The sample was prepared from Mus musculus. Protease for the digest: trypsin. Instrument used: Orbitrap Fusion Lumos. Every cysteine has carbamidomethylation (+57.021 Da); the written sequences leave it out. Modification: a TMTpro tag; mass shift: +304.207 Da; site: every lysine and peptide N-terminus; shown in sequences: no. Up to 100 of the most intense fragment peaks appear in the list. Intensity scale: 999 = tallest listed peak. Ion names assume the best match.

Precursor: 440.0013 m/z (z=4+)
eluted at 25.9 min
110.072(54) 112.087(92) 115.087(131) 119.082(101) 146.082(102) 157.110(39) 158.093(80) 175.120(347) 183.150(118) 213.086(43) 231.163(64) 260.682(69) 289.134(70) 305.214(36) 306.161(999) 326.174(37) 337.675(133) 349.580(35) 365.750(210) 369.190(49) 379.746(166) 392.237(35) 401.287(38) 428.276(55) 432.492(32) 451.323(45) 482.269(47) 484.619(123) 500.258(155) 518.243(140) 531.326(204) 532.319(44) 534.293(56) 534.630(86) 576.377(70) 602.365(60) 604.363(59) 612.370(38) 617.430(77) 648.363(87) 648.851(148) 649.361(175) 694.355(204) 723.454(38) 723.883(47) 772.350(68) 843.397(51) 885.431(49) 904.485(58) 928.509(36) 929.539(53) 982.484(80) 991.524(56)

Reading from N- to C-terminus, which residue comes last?
R, that is, arginine.

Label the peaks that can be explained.
y(1)+ = 175.120 | y(2)+ = 306.161 | y(4)+ = 518.243 | y(5)++ = 337.675 | y(8)++ = 500.258 | b(1)++ = 231.163 | b(4)++ = 379.746 | b(5)++ = 428.276 | b(10)+++ = 484.619 | y(1)-H2O+ = 157.110 | y(1)-NH3+ = 158.093 | y(2)-NH3+ = 289.134 | y(6)-NH3+ = 772.350 | y(7)-NH3+ = 885.431 | y(8)-NH3+ = 982.484 | b(2)-NH3+ = 531.326 | internal PD = 213.086 | internal PLD = 326.174 | internal DRP = 369.190 | internal PLDRPD = 694.355 | immonium R-NH3 = 112.087 | whole tag = 305.214

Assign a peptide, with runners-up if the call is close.
RSPIPLDRPDMR - 99%

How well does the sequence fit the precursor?
Compared with the calculated m/z (440.0007), the error amounts to +1.3 ppm.